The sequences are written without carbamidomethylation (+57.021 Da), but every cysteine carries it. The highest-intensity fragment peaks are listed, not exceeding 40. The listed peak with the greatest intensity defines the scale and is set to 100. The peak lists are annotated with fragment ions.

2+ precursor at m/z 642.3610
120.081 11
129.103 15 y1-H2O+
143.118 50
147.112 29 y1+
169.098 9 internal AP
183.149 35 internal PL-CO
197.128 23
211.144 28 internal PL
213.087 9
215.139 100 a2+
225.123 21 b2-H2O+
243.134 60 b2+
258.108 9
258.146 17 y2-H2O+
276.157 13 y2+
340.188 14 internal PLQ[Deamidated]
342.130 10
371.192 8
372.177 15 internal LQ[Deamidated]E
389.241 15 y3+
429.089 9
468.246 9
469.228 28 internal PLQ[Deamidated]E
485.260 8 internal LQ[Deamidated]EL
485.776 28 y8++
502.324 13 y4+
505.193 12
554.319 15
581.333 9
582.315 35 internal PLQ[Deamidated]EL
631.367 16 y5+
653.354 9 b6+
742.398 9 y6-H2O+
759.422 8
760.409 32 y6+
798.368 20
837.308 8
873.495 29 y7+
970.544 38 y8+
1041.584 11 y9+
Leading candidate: ELAPLQ[Deamidated]ELIEK (99%)
Modified residues: deamidation on Q6
Precursor mass error: +4.2 ppm
Bonds covered: 9 of 10
Measured neutral mass: 1282.707 Da
Residues whose order the peaks leave open: E1-L2

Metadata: The material is from Homo sapiens. Recorded for this sample: clinical group: histologically normal; time: adult; material: esophagus; extract: basic reversed-phase peptide fractionation; method: basic reversed-phase fractionation, LTQ Orbitrap Elite; fraction: 10. Cleaved with trypsin. Fragmentation: HCD.